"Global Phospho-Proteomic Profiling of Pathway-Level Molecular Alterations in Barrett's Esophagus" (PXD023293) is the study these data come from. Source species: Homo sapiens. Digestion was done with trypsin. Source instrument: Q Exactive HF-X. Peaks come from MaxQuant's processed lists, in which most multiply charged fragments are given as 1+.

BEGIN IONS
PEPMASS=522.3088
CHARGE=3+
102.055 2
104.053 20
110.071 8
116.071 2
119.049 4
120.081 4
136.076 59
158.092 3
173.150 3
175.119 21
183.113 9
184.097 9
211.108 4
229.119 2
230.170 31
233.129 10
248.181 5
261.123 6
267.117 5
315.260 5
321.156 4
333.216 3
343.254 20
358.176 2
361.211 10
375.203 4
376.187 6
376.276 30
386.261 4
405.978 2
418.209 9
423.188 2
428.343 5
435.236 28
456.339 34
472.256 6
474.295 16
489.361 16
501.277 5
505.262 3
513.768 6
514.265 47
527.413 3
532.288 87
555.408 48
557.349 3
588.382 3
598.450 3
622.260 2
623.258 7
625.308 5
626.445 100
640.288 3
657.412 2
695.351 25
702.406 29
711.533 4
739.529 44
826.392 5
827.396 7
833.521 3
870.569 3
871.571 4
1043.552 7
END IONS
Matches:
1. (tmt)-LIVALMYPPYR 0.99
Calculated monoisotopic mass: 1563.9050 Da; Mass error: -0.3 ppm; Share of listed intensity explained: 66%; Cleavages seen: 9 of 10; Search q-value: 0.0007; Order taken from the database: P9-Y10
Annotated peaks: 175.119: y1 +R, 435.236: y3 +PY, 532.288: y4 +P, 695.351: y5 +Y, 826.392: y6 +M, 343.254: b1 +(tmt)-L, 456.339: b2 +I, 555.408: b3 +V, 626.445: b4 +A, 739.529: b5 +L, 870.569: b6 +M, 158.092: y1-NH3, 321.156: y2-NH3, 418.209: y3-NH3, 315.260: a1, 428.343: a2, 527.413: a3, 598.450: a4, 711.533: a5, 233.129: internal-YP-CO, 261.123: internal-YP, 358.176: internal-YPP, 104.053: imm(M), 136.076: imm(Y), 230.170: tag ion